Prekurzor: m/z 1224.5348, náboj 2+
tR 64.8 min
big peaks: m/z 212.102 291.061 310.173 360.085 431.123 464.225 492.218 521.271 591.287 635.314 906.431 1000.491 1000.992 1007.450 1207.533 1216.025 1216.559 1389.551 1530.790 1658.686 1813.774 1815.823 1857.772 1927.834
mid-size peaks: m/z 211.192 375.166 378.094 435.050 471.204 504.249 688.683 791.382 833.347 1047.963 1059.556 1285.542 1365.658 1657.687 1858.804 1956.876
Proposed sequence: [Gln->pyro-Glu]-QAATHVSLDQEYDSESSQQWR, good
PTMs: cyclisation to pyroglutamate on the N-terminus; Formula: C103H150N30O40; Calculated monoisotopic mass: 2447.0626 Da; Intensity explained: 32%; Backbone bonds with an ion: 6 of 20; From protein: Trafficking protein particle complex subunit 8 (TRAPPC8, Q9Y2L5); Location: 691-711; Protein's organism: Homo sapiens; Observed mass: 2447.055 Da
Peak assignments: 791.38 y6, 1007.45 y8 +SE, 1285.54 y10 +YD, 1857.77 y15, 1956.88 y16 +V, 492.22 b5, 591.29 b6 +V, 906.43 b9 +SLD, 1657.69 b15, 464.23 a5, 1216.03 precursor-NH3^2, 1658.69 b15 iso1

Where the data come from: The sample analysed here came from Homo sapiens. Conditions of this sample: material: retinal pigment epithelium, organelle-enriched fraction; clinical group: early AMD (Minnesota Grading System stage 2). Proteolysis was carried out with trypsin. These spectra were measured on Orbitrap Fusion Lumos.